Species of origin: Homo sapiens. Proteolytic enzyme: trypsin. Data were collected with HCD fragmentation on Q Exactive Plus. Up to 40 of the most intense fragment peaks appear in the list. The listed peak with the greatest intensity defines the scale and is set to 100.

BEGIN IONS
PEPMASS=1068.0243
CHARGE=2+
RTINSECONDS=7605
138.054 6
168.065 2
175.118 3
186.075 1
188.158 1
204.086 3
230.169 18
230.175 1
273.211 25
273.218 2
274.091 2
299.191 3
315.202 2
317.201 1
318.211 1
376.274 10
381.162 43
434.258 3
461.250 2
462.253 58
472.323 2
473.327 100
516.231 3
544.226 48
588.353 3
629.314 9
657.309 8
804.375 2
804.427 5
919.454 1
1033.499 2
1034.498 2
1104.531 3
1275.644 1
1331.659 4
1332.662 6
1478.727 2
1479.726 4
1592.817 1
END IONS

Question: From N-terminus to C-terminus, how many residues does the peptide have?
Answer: 15 amino acid residues.

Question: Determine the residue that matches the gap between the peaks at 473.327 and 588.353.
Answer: With a residue mass of 115.027, aspartate (D) matches the gap of 115.026.

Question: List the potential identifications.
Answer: [TMT6plex]-C[Trioxidation]YLFGGLANDSEDPK[TMT6plex] (confidence 0.90)

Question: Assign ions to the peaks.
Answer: 473.327 is y2 | 544.226 is b2 | 381.162 is b1 | 230.169 is cleaved tag | 376.274 is y1 | 629.314 is a3 | 657.309 is b3 | 1332.662 is y11 isotope | 804.427 is y5 | 1331.659 is y11 | 588.353 is y3 | 516.231 is a2 | 1104.531 is y8 | 1034.498 is y7 isotope | 1033.499 is y7 | 804.375 is b4 | 1478.727 is y12 | 919.454 is y6

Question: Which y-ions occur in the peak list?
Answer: y1, y2, y3, y5, y6, y7, y8, y11 and y12.